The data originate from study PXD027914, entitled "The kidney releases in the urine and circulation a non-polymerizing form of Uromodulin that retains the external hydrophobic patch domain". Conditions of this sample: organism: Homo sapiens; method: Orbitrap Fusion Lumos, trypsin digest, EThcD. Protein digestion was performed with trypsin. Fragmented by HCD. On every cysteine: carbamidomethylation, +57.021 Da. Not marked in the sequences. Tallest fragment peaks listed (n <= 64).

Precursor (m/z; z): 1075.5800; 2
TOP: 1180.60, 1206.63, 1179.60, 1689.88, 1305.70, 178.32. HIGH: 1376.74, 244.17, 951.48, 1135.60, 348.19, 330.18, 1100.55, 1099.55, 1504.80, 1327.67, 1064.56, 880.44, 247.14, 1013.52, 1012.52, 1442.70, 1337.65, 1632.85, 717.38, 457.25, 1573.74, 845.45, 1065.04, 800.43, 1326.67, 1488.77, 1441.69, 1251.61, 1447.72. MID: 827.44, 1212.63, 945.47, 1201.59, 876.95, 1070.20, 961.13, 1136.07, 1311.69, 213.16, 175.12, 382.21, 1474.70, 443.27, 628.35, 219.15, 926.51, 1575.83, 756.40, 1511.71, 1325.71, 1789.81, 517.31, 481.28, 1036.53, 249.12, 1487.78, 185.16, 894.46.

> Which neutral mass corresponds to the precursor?
Multiplying (m/z − 1.00728) by 2 gives a neutral mass of 2149.145 Da.

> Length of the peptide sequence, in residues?
It has 22 residues.

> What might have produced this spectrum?
VFTIGGAQAVAALAYGTESVPK (confidence 0.99)

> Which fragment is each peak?
y2 +PK (244.17) | y7 (717.38) | y8 +Y (880.44) | y9 +A (951.48) | y10 +L (1064.56) | y11 +A (1135.60) | y12 +A (1206.63) | y13 +V (1305.70) | y14 +A (1376.74) | y15 +Q (1504.80) | y16 +A (1575.83) | y17 +G (1632.85) | y18 +G (1689.88) | b2 +VF (247.14) | b3 +T (348.19) | b9 (845.45) | y15-NH3 (1487.78) | b3-H2O (330.18) | b4-H2O (443.27) | b7-H2O (628.35) | b8-H2O (756.40) | b9-H2O (827.44) | b10-H2O (926.51) | a2 (219.15) | FT internal (249.12) | y15-NH3 iso1 (1488.77)
Further peaks fit a co-eluting peptide: VIFSEMDFPSTYVDTIQR [z=2] - y1 (175.12) | b2 (213.16) | y4 (517.31) | y7 (894.46) | y10 (1179.60) | y11 (1326.67) | y12 (1441.69)